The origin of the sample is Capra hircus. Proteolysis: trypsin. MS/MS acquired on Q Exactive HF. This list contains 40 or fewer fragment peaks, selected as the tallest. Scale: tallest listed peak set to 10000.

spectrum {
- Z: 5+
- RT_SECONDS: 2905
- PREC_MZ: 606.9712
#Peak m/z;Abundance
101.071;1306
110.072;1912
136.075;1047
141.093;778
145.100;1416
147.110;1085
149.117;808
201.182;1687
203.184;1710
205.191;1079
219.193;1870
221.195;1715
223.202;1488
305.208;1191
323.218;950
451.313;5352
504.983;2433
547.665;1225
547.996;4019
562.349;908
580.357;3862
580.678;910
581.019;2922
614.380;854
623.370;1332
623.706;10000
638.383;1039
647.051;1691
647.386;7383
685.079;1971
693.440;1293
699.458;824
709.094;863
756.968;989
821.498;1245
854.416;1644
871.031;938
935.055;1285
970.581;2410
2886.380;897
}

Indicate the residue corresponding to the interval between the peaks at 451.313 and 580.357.
The two peaks differ by 129.044; this matches glutamate (E), residue mass 129.043.

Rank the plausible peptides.
[iTRAQ8plex]-VK[iTRAQ8plex]K[iTRAQ8plex]EDEVQAIATLIEK[iTRAQ8plex], confident

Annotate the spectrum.
623.71  b8+++
647.39  b9+++
451.31  y1
548.00  b6+++
580.36  y2
581.02  b7+++
504.98  b5+++
970.58  b9++
685.08  b10+++
101.07  immonium Q
693.44  y3
935.06  b8++
821.50  b6++
305.21  whole tag
756.97  b5++
871.03  b7++
562.35  y2-H2O
699.46  b4++

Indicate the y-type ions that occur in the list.
y1, y2 and y3.

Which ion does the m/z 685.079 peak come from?
m/z: 685.079 | Ion: b10+++ | Description: the first 10 residues (VKKEDEVQAI), charge 3+

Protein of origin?
Coiled-coil domain-containing protein 43 (CCDC43, A0A452FS99), residues 94 to 109 (other genes whose proteins hold it: 1).